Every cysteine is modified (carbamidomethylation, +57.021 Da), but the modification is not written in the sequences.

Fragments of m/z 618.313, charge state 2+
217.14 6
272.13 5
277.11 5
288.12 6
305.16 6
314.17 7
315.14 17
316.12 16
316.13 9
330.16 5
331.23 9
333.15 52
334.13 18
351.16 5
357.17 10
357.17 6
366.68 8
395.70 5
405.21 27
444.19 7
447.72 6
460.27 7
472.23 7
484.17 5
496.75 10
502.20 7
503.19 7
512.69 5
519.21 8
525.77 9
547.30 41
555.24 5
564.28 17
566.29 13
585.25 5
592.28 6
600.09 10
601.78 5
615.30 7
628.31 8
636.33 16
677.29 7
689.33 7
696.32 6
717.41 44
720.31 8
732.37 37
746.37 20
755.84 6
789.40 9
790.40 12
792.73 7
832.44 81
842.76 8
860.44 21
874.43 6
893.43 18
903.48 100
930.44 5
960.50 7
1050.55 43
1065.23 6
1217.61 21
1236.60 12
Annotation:
| m/z | ion |
|---|---|
| 903.48 | y9 |
| 832.44 | y8 |
| 333.15 | b3 |
| 717.41 | y7 |
| 1050.55 | y10 |
| 547.30 | y5 |
| 315.14 | b3-H2O |
| 331.23 | y3 |
| 525.77 | y10²⁺ |
| 316.13 | b3-NH3 |
| 519.21 | b5 |
| 689.33 | b7 |
| 460.27 | y4 |
| 502.20 | b5-NH3 |
| 288.12 | int ASE |
| 305.16 | a3 |
| 357.17 | int AN(deam)VA |
Interpretation: NAFAN(deam)VASELAK
Confidence: very strong
Close rivals: none
Elemental formula: C54H86N14O19; Theoretical neutral mass: 1234.6194 Da; Intensity explained: 49%; Neutral mass: 1234.611 Da; Residues the ladder does not order: N1-A2, V6-A7, L10-K12

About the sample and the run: Cleavage enzyme: trypsin.